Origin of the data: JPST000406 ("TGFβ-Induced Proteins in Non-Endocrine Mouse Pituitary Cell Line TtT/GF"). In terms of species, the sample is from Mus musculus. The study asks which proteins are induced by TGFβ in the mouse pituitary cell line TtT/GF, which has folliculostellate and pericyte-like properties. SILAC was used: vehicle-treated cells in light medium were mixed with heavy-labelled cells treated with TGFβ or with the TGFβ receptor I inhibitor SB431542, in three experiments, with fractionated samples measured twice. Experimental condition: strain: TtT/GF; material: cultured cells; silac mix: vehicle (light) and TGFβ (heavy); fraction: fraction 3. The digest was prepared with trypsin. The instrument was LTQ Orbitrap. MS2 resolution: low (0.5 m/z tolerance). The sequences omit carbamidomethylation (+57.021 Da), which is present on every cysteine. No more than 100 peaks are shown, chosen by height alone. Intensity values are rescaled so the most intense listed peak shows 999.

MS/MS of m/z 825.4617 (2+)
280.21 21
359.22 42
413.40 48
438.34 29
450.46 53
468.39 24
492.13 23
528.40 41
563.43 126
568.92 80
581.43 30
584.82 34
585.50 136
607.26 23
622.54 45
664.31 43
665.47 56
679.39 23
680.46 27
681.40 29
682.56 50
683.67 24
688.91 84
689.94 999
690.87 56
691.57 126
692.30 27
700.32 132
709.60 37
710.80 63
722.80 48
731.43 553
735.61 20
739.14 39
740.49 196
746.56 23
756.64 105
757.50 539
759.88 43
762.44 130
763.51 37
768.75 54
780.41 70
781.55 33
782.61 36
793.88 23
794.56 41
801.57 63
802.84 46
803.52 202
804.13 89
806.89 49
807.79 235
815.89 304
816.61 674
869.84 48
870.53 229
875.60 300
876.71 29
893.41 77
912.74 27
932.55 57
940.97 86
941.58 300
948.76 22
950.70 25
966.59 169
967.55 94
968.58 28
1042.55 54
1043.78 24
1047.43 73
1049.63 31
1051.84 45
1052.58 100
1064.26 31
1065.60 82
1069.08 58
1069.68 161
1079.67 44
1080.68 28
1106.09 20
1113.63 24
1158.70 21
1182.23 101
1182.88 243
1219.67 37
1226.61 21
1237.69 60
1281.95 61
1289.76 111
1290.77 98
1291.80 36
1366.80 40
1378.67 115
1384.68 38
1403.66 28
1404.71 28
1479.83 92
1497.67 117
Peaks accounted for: 413.40 is y3 +FIK[Label:13C(6)] | 528.40 is y4 +D | 585.50 is y5 +G | 700.32 is y6 +D | 757.50 is y7 +G | 870.53 is y8 +L | 941.58 is y9 +A | 1069.68 is y10 +Q | 1182.88 is y11 +L | 1378.67 is y13 +PV | 689.94 is y13++ | 468.39 is b5 | 581.43 is b6 +L | 709.60 is b7 +Q | 780.41 is b8 +A | 950.70 is b10 +LG | 1065.60 is b11 +D | 1237.69 is b13 +GD | 1384.68 is b14 +F | 1497.67 is b15 +I | 1052.58 is y10-NH3 | 731.43 is y14-H2O++ | 450.46 is b5-H2O | 563.43 is b6-H2O | 691.57 is b7-H2O | 762.44 is b8-H2O | 875.60 is b9-H2O | 932.55 is b10-H2O | 1219.67 is b13-H2O | 1366.80 is b14-H2O | 740.49 is y14++ or y7-NH3 | 1479.83 is y14 or b15-H2O | 816.61 is precursor-H2O++ | 781.55 is b8 isotope
Possible identities: {"LGTPVLQALGDGDFIK[Label:13C(6)]": "99%"}
Modifications: a heavy SILAC label on K16
Chemical formula: C69[13C]6H122N18O23
Cleavages seen: 12 of 15
Source protein: Phosphoenolpyruvate carboxykinase [GTP], mitochondrial (Pck2, Q8BH04)
Residues: 194-209
Protein's organism: Mus musculus
Measured neutral mass: 1648.909 Da
Order taken from the database: L1-T3, P4-V5